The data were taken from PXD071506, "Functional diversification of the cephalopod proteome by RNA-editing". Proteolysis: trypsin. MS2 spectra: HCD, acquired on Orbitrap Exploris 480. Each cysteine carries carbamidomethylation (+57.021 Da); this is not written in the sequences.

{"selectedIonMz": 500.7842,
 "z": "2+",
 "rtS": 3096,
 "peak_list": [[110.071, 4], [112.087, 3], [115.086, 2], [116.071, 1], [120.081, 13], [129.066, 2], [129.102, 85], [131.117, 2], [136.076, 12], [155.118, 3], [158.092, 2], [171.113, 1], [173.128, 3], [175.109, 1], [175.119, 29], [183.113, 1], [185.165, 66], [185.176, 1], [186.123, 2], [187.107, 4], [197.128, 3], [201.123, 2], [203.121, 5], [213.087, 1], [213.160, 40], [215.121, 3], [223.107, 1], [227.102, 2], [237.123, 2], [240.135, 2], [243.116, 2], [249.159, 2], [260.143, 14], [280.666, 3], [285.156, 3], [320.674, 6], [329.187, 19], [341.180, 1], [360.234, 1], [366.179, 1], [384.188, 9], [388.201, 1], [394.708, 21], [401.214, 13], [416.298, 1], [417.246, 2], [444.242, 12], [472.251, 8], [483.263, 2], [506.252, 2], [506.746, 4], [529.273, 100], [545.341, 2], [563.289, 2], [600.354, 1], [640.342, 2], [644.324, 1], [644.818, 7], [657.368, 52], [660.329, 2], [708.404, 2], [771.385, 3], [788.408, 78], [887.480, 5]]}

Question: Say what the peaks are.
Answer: y1 at 175.119, y3 at 401.214, y4 at 472.251, y5 at 529.273, y6 at 657.368, y6^2+ at 329.187, y7 at 788.408, y7^2+ at 394.708, y8 at 887.480, y8^2+ at 444.242, b2 at 213.160, b6 at 600.354, y1-NH3 at 158.092, y3-NH3 at 384.188, y6-NH3 at 640.342, y6-NH3^2+ at 320.674, y7-NH3 at 771.385, a2 at 185.165, GA internal at 129.066, KG internal at 186.123, PE internal at 227.102, MK internal at 260.143, MKGA internal at 388.201, immonium R-NH3 at 112.087

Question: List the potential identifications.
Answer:
- LVMKGAPER, 0.99

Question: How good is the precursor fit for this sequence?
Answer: Calculated m/z 500.7840 implies an error of +0.3 ppm.

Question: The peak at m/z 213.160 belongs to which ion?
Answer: m/z 213.160 = b2; the first 2 residues (LV), charge 1+.

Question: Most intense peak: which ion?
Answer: You are looking at y5 at m/z 529.273, which corresponds to the last 5 residues (GAPER), charge 1+.